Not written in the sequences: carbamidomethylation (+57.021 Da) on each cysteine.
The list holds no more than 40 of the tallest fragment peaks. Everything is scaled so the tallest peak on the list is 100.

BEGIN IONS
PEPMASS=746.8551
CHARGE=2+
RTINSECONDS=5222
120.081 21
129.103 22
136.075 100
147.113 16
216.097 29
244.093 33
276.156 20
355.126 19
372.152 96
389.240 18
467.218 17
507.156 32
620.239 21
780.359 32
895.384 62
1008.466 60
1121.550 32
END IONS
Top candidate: NEQLIDMMELEK
Confidence in the match: firm, 99%
Mods: none; Formula: C62H105N15O23S2; Calculated mass: 1491.6949 Da; Precursor mass error: +0.5 ppm; Explained intensity: 78%; Taxon: Streptococcus mutans; Neutral mass: 1491.696 Da; Stretches of unproven order: N1-E2, M7-E9
What each peak is: 147.113 y1, 276.156 y2, 389.240 y3, 780.359 y6, 895.384 y7, 1008.466 y8, 1121.550 y9, 244.093 b2, 372.152 b3, 129.103 y1-H2O, 355.126 b3-NH3, 467.218 b4-H2O, 216.097 a2, 507.156 int. DMME

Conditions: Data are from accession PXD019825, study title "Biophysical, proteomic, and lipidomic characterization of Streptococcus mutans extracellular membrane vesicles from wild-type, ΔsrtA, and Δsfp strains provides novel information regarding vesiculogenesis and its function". This sample is of Streptococcus mutans serotype C origin. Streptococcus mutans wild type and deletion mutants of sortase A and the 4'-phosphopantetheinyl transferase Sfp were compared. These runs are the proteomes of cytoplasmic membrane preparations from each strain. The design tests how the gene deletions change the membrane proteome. Sample details: material: cytoplasmic membrane; medium: Terleckyj defined medium; genotype: sfp deletion. The digestion used trypsin. The instrument used was Q Exactive HF.